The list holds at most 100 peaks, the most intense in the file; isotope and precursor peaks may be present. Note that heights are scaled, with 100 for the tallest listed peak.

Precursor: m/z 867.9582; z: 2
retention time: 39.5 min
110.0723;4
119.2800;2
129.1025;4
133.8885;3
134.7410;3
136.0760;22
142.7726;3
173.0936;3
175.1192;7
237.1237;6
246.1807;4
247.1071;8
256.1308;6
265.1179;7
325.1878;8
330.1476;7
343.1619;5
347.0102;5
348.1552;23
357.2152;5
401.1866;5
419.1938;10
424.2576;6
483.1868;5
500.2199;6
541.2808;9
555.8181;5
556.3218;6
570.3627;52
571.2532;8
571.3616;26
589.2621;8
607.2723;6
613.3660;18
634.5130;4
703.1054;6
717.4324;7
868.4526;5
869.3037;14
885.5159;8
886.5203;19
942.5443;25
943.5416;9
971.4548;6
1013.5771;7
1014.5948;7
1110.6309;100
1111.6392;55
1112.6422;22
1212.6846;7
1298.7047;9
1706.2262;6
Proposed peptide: YTTASTPAGPAFPVQVK
Posterior probability: 0.99
Competing matches: none found
PTMs: none; Share of listed intensity explained: 71%; From protein: Thyroid receptor-interacting protein 6 (TRIP6, Q15654); Taxon: Homo sapiens
What each peak is:
| m/z | ion |
|---|---|
| 129.1025 | y1-18 |
| 136.0760 | immonium Y |
| 173.0936 | internal TA |
| 237.1237 | a2 |
| 246.1807 | y2 |
| 247.1071 | b2-18 |
| 265.1179 | b2 |
| 325.1878 | internal PVQ |
| 348.1552 | b3-18 |
| 357.2152 | y3-17 |
| 419.1938 | b4-18 |
| 424.2576 | internal PVQV |
| 555.8181 | y11^2+ |
| 556.3218 | y11^2+ iso1 |
| 570.3627 | y5 |
| 571.3616 | y5 iso1 |
| 607.2723 | b6-18 |
| 717.4324 | y6 |
| 885.5159 | y8 |
| 942.5443 | y9 |
| 943.5416 | y9 iso1 |
| 1013.5771 | y10 |
| 1110.6309 | y11 |
| 1111.6392 | y11 iso1 |
| 1112.6422 | y11 iso2 |
| 1298.7047 | y13 |

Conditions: The sample under study is from Homo sapiens. How were the ions fragmented? By HCD.